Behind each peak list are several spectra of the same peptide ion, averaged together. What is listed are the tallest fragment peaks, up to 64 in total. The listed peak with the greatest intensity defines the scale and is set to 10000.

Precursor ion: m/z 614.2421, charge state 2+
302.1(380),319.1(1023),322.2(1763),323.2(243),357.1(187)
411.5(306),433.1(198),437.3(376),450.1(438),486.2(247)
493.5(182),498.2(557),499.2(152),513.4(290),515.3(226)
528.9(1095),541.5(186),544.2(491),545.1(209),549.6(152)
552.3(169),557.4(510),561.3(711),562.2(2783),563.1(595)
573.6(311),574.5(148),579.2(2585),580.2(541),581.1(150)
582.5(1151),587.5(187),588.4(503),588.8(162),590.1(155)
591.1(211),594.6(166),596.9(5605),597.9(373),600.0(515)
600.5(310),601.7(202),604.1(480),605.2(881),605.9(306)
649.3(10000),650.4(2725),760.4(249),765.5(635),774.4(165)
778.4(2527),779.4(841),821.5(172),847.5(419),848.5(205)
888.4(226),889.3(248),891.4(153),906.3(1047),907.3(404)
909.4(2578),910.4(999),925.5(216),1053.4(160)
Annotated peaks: 322.2 = y2 +FR, 437.3 = y3 +D, 649.3 = y5 +PD, 778.4 = y6 +E, 909.4 = y7 +M, 528.9 = y8++ +M[Oxidation], 557.4 = y9++ +G, 319.1 = b3 +NGM[Oxidation], 450.1 = b4 +M, 579.2 = b5 +E, 906.3 = b8 +PDD, 1053.4 = b9 +F, 760.4 = y6-H2O, 302.1 = b3-NH3, 561.3 = b5-H2O, 562.2 = b5-NH3, 888.4 = b8-H2O, 889.3 = b8-NH3, 605.2 = p-H2O++, 563.1 = b5-NH3 isotope, 580.2 = b5 isotope, 650.4 = y5 isotope, 779.4 = y6 isotope, 907.3 = b8 isotope, 910.4 = y7 isotope
Candidates:
* NGM[Oxidation]MEPDDFR	99%
Calculated mass: 1226.4696 Da; Stretches of unproven order: P6-D7

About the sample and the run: The sample under study is from Rattus norvegicus. Acquired with CID fragmentation. Fragment masses are of low resolution, good to about 0.5 m/z.